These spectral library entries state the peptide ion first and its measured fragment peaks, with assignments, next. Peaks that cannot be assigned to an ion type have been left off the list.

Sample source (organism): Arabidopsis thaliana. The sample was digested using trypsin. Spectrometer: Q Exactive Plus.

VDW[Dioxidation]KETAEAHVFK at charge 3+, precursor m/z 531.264
102.0554	17	imm(E)
110.0711	58	imm(H)
120.0804	28	imm(F)
129.1027	100	y1-H2O
130.0865	29	y1-NH3
147.1123	40	y1
187.1088	21	a2
215.1012	22	b2
265.6601	9	y4^2+
276.1680	9	y2-H2O
294.1825	40	y2
301.1786	11	y5^2+
308.1691	12	AHV internal
338.1451	10	EAH internal
393.2462	22	y3
437.2127	9	EAHV internal
580.3022	8	y10^2+
600.2686	15	b10^2+
601.3461	24	y5
680.8303	7	y11-NH3^2+
689.3543	10	y11^2+
690.3113	8	b5
730.3810	21	y6
738.3496	10	y12-NH3^2+
746.8512	20	y12^2+
801.4236	15	y7
902.4855	16	y8
1031.5067	14	y9
1062.4769	7	b9
Certainty: 0.90

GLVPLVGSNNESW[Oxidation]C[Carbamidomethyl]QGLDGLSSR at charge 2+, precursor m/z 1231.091
143.1174	18	a2
171.1110	29	b2
175.1186	37	y1
183.1488	47	PL-CO internal
211.1427	77	PL internal
262.1490	25	y2
270.1801	32	b3
310.2100	64	LVP internal
349.1824	58	y3
367.2336	37	b4
452.3188	12	a5
480.3187	41	b5
519.2875	100	y5
551.3911	14	a6
579.3860	25	b6
634.3069	35	y6
747.3887	5	y7
804.4187	43	y8
932.4730	14	y9
1087.4851	18	y20-H2O^2+
1092.5037	23	y10
1096.4877	40	y20^2+
1222.5800	5	precursor-NH3^2+
1276.5764	61	y11-H2O
1294.5867	17	y11
1510.6877	5	y13
1511.6908	6	b14-H2O
1624.7009	9	y14
1825.7449	5	y16
1865.7585	5	y17-NH3
1882.7924	43	y17
1981.8303	11	y18
2192.0259	8	y20
Certainty: 0.90

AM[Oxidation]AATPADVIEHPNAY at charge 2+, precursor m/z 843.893
110.0710	22	imm(H)
136.0755	23	imm(Y)
155.0805	14	b2-CH4SO
219.0786	100	b2
226.1181	19	b3-CH4SO
244.1281	19	AAT internal
290.1183	100	b3
297.1573	11	b4-CH4SO
333.1578	12	a4
361.1494	38	b4
383.1913	11	PADV internal
398.2037	25	b5-CH4SO
434.2117	11	a5
444.1908	24	b5-H2O
462.1987	24	b5
464.2118	18	y4
601.2750	23	y5
730.3229	11	y6
811.8939	10	precursor-CH4SO^2+
812.3910	11	precursor-CH4SO^2+ M+1
1057.5037	13	y9
1128.5153	10	y10
1225.5931	90	y11
1326.6381	28	y12
1397.6755	11	y13
1468.7129	13	y14
Certainty: 0.99